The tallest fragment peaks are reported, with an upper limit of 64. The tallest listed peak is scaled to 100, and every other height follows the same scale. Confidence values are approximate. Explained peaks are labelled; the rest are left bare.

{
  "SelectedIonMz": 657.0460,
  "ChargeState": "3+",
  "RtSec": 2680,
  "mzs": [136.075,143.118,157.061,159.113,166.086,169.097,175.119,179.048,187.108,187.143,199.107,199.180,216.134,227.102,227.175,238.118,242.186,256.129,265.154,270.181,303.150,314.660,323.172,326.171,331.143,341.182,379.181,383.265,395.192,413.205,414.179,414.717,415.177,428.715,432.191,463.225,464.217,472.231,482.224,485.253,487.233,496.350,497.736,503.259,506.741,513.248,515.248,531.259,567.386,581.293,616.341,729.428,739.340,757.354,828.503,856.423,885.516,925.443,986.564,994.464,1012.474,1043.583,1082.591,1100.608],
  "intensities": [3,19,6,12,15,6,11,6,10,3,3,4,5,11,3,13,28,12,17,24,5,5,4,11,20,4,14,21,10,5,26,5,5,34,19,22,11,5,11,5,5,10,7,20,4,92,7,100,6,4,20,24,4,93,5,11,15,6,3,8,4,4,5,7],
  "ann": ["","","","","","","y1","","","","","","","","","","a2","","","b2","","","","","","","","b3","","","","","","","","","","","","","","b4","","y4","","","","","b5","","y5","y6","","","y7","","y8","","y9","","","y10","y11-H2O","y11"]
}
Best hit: (+57.02)-VLLLAGSSAGGTGVLLNVDR [70%]
Measured neutral mass: 1968.116 Da

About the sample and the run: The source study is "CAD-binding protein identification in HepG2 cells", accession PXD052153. The sample was prepared from Homo sapiens. Experimental condition: strain: HepG2; material: cell lysate; genotype: stable expression of FLAG-tagged CAD; treatment: pull-down with bait FLAG-CAD; extract: anti-FLAG M2 affinity purification, on-bead tryptic digest. The proteins underwent trypsin digestion. The measurements used Q Exactive as the mass spectrometer and HCD for fragmentation.